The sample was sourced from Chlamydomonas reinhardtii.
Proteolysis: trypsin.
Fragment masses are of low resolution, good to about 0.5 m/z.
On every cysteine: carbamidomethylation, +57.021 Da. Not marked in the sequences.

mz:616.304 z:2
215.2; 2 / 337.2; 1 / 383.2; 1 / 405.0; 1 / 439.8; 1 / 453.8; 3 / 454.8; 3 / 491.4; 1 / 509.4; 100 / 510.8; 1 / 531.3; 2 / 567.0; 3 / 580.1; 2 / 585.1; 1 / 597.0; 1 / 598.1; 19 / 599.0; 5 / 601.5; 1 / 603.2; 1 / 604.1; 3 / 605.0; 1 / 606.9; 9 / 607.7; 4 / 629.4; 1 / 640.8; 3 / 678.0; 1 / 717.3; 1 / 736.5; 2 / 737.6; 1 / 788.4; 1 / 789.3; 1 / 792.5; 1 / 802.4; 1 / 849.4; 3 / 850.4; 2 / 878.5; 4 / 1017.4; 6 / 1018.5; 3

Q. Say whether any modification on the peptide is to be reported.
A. Negative.

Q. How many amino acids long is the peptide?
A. Length: 11 residues.

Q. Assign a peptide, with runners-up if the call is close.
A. {"VDPAGYYVGYK": "near certain"}

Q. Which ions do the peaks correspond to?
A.
ion	m/z
y9^2+	509.4
precursor-H2O^2+	606.9
y9	1017.4
y10^2+	567.0
y9 M+1	1018.5
y7	849.4
y7 M+1	850.4

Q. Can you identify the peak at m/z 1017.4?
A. m/z 1017.4, ion y9, the last 9 residues (PAGYYVGYK), charge 1+.